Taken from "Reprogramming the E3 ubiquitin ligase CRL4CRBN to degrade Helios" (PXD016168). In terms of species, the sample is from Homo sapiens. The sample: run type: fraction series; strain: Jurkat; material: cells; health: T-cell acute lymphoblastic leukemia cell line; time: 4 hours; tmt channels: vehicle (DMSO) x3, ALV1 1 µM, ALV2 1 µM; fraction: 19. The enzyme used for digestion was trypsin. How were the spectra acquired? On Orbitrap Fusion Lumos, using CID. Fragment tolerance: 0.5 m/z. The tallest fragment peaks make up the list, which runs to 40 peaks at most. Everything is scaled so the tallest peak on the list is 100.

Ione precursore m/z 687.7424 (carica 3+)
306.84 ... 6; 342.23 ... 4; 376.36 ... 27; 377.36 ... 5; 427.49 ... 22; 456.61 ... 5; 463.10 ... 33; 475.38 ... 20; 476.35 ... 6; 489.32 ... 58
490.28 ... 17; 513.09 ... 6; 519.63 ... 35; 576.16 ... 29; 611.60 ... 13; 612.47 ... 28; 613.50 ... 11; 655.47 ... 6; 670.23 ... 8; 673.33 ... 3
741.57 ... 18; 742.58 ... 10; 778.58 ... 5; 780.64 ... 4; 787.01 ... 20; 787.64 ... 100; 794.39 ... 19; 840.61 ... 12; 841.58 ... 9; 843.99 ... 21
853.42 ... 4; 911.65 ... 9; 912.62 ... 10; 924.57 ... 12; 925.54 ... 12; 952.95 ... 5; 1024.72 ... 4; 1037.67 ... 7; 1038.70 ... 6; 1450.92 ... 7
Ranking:
1) [TMT6plex]-SGDPPLGALLAVEHVK[TMT6plex] (0.99)
Formula: C88[13C]8H159N21[15N]2O26; Precursor mass error: +0.9 ppm; Backbone bonds with an ion: 11 of 15; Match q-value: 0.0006; Species: Homo sapiens; Observed mass: 2060.205 Da; Stretches of unproven order: S1-D3, L6-G7
Matched peaks: y(1) 376.36 | y(2) 475.38 | y(3) 612.47 | y(3) 2+ 306.84 | y(4) 741.57 | y(5) 840.61 | y(6) 911.65 | y(6) 2+ 456.61 | y(7) 1024.72 | y(7) 2+ 513.09 | y(13) 2+ 787.01 | b(3) 489.32 | b(5) 2+ 342.23 | b(7) 853.42 | b(7) 2+ 427.49 | b(8) 924.57 | b(8) 2+ 463.10 | b(9) 1037.67 | b(9) 2+ 519.63 | b(10) 2+ 576.16 | b(11) 2+ 611.60 | b(14) 2+ 794.39 | a(5) 655.47 | y(1) isotope 377.36 | y(2) isotope 476.35 | b(3) isotope 490.28 | y(3) isotope 613.50 | y(4) isotope 742.58